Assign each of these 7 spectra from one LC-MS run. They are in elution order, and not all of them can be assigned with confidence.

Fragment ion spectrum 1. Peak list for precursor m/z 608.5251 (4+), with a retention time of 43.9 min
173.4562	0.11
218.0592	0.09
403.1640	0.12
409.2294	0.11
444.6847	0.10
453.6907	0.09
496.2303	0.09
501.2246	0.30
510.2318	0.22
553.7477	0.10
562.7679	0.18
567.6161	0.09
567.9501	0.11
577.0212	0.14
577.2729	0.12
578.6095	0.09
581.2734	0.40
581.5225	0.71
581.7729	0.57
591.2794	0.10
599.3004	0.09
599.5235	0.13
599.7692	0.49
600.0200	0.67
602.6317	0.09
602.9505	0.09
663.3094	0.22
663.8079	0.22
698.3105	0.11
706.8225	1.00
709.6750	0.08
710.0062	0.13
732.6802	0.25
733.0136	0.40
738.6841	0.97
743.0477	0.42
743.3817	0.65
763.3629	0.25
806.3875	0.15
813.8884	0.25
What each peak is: 218.0592 -> b2, 403.1640 -> b7++, 444.6847 -> b8-H2O++, 453.6907 -> b8++, 501.2246 -> b9-H2O++, 510.2318 -> b9++, 553.7477 -> b10++, 562.7679 -> y11++, 663.3094 -> y13++, 663.8079 -> y13++ M+1, 698.3105 -> y14-NH3++, 706.8225 -> y14++, 709.6750 -> y20+++, 710.0062 -> y20+++ M+1, 738.6841 -> y21+++, 763.3629 -> y15++, 813.8884 -> y16++
Shortlist:
- GC[+57.0215]SDRTQTISNSGSAN[+0.9840]GIHQPDK - 55%

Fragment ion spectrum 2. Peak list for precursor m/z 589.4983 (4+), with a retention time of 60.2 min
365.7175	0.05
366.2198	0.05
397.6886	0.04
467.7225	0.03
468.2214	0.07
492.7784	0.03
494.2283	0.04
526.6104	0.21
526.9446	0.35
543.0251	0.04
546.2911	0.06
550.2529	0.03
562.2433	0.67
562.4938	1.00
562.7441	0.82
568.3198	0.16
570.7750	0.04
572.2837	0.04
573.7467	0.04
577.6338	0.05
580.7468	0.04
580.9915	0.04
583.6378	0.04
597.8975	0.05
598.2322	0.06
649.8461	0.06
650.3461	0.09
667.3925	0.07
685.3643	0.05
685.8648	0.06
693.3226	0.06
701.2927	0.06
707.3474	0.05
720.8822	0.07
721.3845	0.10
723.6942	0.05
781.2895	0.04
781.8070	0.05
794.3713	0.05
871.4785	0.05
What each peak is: 397.6886 -> y6++, 546.2911 -> y4, 693.3226 -> y5, 701.2927 -> b13++, 794.3713 -> y6
Shortlist:
- N[+0.9840]QRNESSHGGEFGC[+57.0215]TM[+15.9949]EELR - 20%
- NQRN[+0.9840]ESSHGGEFGC[+57.0215]TM[+15.9949]EELR - 15%

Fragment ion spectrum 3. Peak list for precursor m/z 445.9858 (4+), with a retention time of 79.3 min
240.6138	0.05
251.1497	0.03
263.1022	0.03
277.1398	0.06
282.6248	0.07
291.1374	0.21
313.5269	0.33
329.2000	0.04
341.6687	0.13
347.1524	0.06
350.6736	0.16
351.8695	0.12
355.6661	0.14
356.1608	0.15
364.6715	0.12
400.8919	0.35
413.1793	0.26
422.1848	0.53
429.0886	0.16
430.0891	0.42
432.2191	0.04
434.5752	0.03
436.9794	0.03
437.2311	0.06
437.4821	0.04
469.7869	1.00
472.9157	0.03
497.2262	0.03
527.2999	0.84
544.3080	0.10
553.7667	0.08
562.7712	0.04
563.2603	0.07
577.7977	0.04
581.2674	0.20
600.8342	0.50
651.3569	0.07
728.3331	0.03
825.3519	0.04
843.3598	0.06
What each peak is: 240.6138 -> b4++, 251.1497 -> b2, 263.1022 -> FD internal, 282.6248 -> b5-NH3++, 291.1374 -> b5++, 313.5269 -> y9+++, 329.2000 -> y6++, 351.8695 -> y10+++, 355.6661 -> b6-H2O++, 356.1608 -> b6-NH3++, 364.6715 -> b6++, 400.8919 -> y11+++, 413.1793 -> b7-H2O++, 422.1848 -> b7++, 434.5752 -> y12+++, 469.7869 -> y9++, 497.2262 -> b9-H2O++, 527.2999 -> y10++, 544.3080 -> y5, 553.7667 -> b10-H2O++, 562.7712 -> b10++, 563.2603 -> b5-H2O, 581.2674 -> b5, 600.8342 -> y11++, 651.3569 -> y12++, 728.3331 -> b6, 825.3519 -> b7-H2O, 843.3598 -> b7
Shortlist:
- IHN[+0.9840]NTFDPALIGDKPK - 60%
- IHNN[+0.9840]TFDPALIGDKPK - 30%
Taxon: Mus musculus

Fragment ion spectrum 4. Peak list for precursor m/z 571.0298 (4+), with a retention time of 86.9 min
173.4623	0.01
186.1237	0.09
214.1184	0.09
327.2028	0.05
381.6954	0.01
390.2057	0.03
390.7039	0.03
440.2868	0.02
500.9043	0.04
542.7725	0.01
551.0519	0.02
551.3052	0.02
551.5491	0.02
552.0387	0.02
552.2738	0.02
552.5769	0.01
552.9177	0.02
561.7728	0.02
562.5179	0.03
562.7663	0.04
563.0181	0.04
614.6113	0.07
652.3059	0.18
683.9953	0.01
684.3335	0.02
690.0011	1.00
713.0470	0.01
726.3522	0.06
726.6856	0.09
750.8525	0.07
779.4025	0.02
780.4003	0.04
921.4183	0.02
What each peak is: 186.1237 -> a2, 214.1184 -> b2, 327.2028 -> b3, 381.6954 -> y7-H2O++, 390.7039 -> y7++, 440.2868 -> b4, 614.6113 -> y16+++, 652.3059 -> y17+++, 690.0011 -> y18+++, 780.4003 -> y7, 921.4183 -> y16++
Shortlist:
- NVIIWGN[+0.9840]HSSTQYPDVNHAK - 70%
- NVIIWGNHSSTQ[+0.9840]YPDVNHAK - 15%
Taxon: Mus musculus

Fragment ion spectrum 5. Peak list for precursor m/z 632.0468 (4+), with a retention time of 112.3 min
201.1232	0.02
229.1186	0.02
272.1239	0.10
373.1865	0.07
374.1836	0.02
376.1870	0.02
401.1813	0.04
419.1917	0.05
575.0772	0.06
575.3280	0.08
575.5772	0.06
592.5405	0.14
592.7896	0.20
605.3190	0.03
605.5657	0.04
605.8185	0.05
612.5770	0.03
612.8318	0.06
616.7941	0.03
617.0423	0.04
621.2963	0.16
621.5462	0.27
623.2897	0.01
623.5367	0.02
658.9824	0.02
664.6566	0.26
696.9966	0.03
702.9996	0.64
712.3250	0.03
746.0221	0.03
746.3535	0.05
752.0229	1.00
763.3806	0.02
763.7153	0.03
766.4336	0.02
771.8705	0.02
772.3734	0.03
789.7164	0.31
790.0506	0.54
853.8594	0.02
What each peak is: none
Shortlist: none found

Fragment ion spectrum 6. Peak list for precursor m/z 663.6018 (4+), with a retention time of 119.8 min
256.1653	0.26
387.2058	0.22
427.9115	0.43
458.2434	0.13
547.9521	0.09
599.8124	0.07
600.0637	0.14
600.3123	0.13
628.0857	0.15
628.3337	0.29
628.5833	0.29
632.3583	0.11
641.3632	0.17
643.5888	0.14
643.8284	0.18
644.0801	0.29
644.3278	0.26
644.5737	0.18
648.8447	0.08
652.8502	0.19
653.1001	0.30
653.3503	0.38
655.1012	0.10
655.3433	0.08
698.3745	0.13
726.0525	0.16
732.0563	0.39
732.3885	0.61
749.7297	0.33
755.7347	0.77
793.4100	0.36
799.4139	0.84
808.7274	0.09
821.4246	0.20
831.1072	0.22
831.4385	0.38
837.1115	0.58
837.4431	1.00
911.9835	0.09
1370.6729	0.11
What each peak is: 256.1653 -> b2, 387.2058 -> b3, 427.9115 -> y11+++, 458.2434 -> b4, 599.8124 -> y21++++, 600.0637 -> y21++++ M+1, 600.3123 -> y21++++ M+2, 628.0857 -> y22++++, 628.3337 -> y22++++ M+1, 628.5833 -> y22++++ M+2, 632.3583 -> y11-H2O++, 641.3632 -> y11++, 698.3745 -> y18+++, 732.0563 -> y19+++, 732.3885 -> y19+++ M+1, 755.7347 -> y20+++, 799.4139 -> y21+++, 837.1115 -> y22+++, 837.4431 -> y22+++ M+1, 911.9835 -> y16++, 1370.6729 -> b12
Shortlist:
- [+43.0058]-VLMATNRPDTLDPALMRPGRLDR - 40%

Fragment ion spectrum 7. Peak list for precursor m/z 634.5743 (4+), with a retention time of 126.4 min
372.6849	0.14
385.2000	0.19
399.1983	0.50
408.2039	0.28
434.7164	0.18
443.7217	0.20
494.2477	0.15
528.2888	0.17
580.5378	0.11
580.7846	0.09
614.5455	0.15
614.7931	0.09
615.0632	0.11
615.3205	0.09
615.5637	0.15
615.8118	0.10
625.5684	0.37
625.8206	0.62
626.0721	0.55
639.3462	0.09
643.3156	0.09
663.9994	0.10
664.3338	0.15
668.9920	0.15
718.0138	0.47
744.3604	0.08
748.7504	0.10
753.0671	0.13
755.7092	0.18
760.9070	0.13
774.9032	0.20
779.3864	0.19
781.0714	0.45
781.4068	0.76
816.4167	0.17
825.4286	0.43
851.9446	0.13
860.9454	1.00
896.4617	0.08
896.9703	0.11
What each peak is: 372.6849 -> b8++, 399.1983 -> b9-H2O++, 408.2039 -> b9++, 434.7164 -> b10-H2O++, 443.7217 -> b10++, 494.2477 -> b11++, 528.2888 -> b6, 615.3205 -> a7, 639.3462 -> y11++, 643.3156 -> b7, 744.3604 -> b8, 774.9032 -> y14++, 816.4167 -> y15-H2O++, 825.4286 -> y15++, 851.9446 -> y16-H2O++, 860.9454 -> y16++, 896.4617 -> y17++, 896.9703 -> y17++ M+1
Shortlist:
- RGTGGVDTAATGS[+27.9949]VFDISNLDRLGK - 25%
- RGTGGVDTAATGSVFDIS[+27.9949]NLDRLGK - 5%
- RGTGGVDTAAT[+27.9949]GSVFDISNLDRLGK - 5%

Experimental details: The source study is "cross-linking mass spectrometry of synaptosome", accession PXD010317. The sample originates from Mus musculus. Cross-linking mass spectrometry with the MS-cleavable cross-linker DSSO was used to map protein-protein interactions and complex architecture in synaptosome and microsome fractions from mouse hippocampus and cerebellum. Each preparation was fractionated by strong cation exchange and the later, higher-charged fractions were analysed by LC-MS. Sample details: run type: fraction series; strain: C57BL/6; material: hippocampus; extract: synaptosome fraction; treatment: DSSO cross-linking; fraction: SCX fraction 17. Peptides were produced with trypsin as the protease. For these measurements the instrument was LTQ Orbitrap Elite and fragmentation was done by CID.